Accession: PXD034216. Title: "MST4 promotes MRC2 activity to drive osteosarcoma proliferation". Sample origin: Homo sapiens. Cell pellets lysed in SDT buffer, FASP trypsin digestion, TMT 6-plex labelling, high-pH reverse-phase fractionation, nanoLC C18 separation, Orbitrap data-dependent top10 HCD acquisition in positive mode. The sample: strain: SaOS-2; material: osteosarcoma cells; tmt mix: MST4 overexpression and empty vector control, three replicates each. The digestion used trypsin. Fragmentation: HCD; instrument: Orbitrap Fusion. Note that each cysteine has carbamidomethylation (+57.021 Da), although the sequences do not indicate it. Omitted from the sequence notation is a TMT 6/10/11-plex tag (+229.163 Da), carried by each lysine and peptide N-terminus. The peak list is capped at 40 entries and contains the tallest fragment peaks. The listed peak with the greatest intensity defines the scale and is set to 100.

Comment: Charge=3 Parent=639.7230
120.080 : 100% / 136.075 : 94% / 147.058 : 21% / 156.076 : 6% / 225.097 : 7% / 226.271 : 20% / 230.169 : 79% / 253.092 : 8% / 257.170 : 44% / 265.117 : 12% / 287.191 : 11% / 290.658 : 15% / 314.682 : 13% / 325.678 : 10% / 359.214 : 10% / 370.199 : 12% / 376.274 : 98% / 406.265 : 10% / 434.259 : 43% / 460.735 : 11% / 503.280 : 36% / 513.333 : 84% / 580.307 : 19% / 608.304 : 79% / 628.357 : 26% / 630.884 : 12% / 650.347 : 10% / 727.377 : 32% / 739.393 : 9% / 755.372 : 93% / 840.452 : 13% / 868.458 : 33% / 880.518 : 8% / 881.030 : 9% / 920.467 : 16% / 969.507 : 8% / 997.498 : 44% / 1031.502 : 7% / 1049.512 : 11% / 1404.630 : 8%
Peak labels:
* 376.274 = y1 +K
* 230.169 = cleaved tag
Leading candidate: IKGPCWLEVK (0.60); alternatively something else (0.40)
Precursor neutral mass: 1916.147 Da